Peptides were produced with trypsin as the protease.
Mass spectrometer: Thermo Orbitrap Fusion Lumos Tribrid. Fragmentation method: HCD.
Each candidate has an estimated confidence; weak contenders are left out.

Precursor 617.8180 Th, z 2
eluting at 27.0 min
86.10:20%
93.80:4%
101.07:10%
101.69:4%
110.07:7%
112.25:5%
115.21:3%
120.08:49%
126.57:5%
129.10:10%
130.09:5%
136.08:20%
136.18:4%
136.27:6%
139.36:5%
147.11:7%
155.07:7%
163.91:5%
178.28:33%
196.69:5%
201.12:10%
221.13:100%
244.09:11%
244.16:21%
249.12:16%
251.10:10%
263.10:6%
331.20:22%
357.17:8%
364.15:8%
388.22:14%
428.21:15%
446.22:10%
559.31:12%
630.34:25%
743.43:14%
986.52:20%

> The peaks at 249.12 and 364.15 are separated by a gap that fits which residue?
The residue matching the gap of 115.03 is aspartate (D), residue mass 115.03.

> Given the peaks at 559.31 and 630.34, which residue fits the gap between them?
The gap comes to 71.03. The residue that fits is alanine (A), residue mass 71.04.

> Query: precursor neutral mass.
1233.621 Da [(m/z − 1.00728) × 2].

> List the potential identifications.
TFDQLALDSPK
Confidence in the match: very strong

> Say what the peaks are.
[(86.10, "immonium L/I"), (101.07, "immonium Q"), (120.08, "immonium F"), (129.10, "y1-H2O"), (130.09, "y1-NH3"), (147.11, "y1"), (221.13, "a2"), (244.09, "internal DQ"), (244.16, "y2"), (249.12, "b2"), (263.10, "internal FD"), (331.20, "y3"), (357.17, "internal DQL"), (364.15, "b3"), (428.21, "y4-H2O"), (446.22, "y4"), (559.31, "y5"), (630.34, "y6"), (743.43, "y7"), (986.52, "y9")]

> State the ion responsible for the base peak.
m/z 221.13 represents a2, namely the first 2 residues (TF), charge 1+, minus CO.

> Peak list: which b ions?
b2 and b3.

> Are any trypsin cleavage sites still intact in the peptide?
Missed sites: 0.